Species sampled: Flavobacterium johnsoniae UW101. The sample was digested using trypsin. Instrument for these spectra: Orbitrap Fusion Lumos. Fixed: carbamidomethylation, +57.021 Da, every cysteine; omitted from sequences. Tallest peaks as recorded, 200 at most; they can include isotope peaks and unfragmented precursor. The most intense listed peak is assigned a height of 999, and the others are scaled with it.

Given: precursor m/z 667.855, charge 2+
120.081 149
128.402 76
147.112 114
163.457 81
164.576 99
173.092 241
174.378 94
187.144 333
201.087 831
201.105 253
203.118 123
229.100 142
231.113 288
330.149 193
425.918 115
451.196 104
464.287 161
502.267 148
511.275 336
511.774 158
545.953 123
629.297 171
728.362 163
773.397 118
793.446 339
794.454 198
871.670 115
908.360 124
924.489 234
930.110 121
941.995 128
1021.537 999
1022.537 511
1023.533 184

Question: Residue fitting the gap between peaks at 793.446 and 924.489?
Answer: The gap equals 131.043 and corresponds to methionine (M), which has a residue mass of 131.040.

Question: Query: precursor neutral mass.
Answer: The neutral mass is 1333.695 Da, from (m/z − 1.00728) × 2.

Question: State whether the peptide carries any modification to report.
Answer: None to report.

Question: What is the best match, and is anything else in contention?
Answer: AEIPMTLDAVFK (prob. 0.99)

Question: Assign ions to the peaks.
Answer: 120.081 immonium F, 147.112 y1+, 173.092 a2+, 201.087 b2+, 201.105 internal PM-CO, 229.100 internal PM, 330.149 internal PMT, 464.287 y4+, 502.267 y9-H2O++, 511.275 y9++, 511.774 y9++ 13C, 629.297 internal PMTLDA, 793.446 y7+, 794.454 y7+ 13C, 924.489 y8+, 1021.537 y9+, 1022.537 y9+ 13C, 1023.533 y9+ 13C2

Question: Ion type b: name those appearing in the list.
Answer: b2.

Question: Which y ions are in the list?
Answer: y1, y4, y7, y8 and y9.